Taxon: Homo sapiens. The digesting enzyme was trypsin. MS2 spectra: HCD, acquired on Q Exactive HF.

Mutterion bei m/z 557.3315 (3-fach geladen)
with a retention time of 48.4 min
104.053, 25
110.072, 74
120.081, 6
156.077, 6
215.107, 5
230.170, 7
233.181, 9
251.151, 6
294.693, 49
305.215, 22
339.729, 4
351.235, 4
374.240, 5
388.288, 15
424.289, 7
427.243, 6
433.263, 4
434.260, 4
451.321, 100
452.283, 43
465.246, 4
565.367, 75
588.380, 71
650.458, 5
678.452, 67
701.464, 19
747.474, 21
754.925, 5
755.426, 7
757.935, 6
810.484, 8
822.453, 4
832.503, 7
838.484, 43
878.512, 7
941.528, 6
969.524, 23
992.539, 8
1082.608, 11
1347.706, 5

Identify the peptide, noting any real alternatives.
(tmtpro)-FLIC(cam)MLHK(tmtpro), probability 0.99

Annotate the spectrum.
104.053  imm(M)
110.072  imm(H)
120.081  imm(F)
251.151  int LH
294.693  y2^2
305.215  whole tag
351.235  y3^2
424.289  a1
451.321  y1
452.283  b1
565.367  b2
588.380  y2
650.458  a3
678.452  b3
701.464  y3
810.484  a4
832.503  y4
838.484  b4
941.528  a5
969.524  b5
992.539  y5
1082.608  b6

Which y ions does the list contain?
y1, y2, y3, y4 and y5.